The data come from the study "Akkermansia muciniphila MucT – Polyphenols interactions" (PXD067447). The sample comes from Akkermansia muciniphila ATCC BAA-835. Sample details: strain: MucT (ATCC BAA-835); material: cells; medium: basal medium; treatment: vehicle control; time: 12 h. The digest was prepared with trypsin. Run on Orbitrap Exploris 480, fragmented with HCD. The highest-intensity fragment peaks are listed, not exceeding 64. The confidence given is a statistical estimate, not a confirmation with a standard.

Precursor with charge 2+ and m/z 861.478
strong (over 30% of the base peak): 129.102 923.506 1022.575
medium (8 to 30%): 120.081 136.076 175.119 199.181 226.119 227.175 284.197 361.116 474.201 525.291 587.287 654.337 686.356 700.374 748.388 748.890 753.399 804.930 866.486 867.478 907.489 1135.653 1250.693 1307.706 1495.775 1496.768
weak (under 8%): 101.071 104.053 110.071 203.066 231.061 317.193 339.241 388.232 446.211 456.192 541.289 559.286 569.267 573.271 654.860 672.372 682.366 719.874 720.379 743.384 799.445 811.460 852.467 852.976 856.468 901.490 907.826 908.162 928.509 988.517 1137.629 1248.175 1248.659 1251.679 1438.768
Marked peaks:
| m/z | ion |
|---|---|
| 175.119 | y1 |
| 317.193 | y3 |
| 388.232 | y4 |
| 525.291 | y5 |
| 654.337 | y6 |
| 753.399 | y7 |
| 866.486 | y8 |
| 923.506 | y9 |
| 1022.575 | y10 |
| 1135.653 | y11 |
| 1250.693 | y12 |
| 1307.706 | y13 |
| 719.874 | y14²⁺ |
| 1495.775 | y15 |
| 748.388 | y15²⁺ |
| 804.930 | y16²⁺ |
| 227.175 | b2 |
| 284.197 | b3 |
| 587.287 | b6 |
| 700.374 | b7 |
| 799.445 | b8 |
| 856.468 | b9 |
| 682.366 | b7-H2O |
| 199.181 | a2 |
| 672.372 | a7 |
| 852.467 | parent-H2O²⁺ |
| 361.116 | GMGD internal |
| 104.053 | immonium M |
| 110.071 | immonium H |
| 720.379 | y14²⁺ M+1 |
| 748.890 | y15²⁺ M+1 |
| 852.976 | parent-H2O²⁺ M+1 |
| 1496.768 | y15 M+1 |
ID: ILGMGDIVGLVEHAAAR
Certainty: 90%
Other contenders: none in contention
Molecular formula: C75H128N22O22S | Calculated mass: 1720.9294 Da | Intensity explained: 71% | Cleavages seen: 15 of 16 | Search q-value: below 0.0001 | Protein match: Signal recognition particle protein (ffh, B2UPS9) | Residues: 292-308 | Observed mass: 1720.941 Da | Residues the ladder does not order: none